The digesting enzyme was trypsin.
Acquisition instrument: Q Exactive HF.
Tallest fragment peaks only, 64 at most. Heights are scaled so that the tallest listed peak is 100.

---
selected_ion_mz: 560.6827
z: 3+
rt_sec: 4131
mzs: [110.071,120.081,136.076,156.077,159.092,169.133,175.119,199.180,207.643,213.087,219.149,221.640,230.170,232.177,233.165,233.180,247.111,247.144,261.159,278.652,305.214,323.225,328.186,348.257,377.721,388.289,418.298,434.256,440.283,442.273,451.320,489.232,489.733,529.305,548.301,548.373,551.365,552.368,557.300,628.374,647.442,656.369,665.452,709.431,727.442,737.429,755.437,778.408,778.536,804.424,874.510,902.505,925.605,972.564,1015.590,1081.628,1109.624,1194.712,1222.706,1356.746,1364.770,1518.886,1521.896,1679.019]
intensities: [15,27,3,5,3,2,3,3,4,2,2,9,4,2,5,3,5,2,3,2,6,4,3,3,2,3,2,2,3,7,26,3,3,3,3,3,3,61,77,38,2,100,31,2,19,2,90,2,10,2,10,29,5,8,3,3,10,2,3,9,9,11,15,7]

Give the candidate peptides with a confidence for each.
[TMTpro]-HDVVFLITK[TMTpro]
Confidence: 99%

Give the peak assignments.
b3 (656.37), b4 (755.44), b2 (557.30), y2 (552.37), a3 (628.37), y3 (665.45), b5 (902.51), imm. F (120.08), y1 (451.32), a4 (727.44), imm. H (110.07), a5 (874.51), y4 (778.54), b1^2+ (221.64), b1 (442.27), tag ion (305.21), y5 (925.61), int. FL-28 (233.17), b6 (1015.59), a2 (529.31), int. FL (261.16), int. VF-28 (219.15), int. VF (247.14), b4-18 (737.43), y3-18 (647.44)

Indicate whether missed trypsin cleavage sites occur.
Zero missed sites.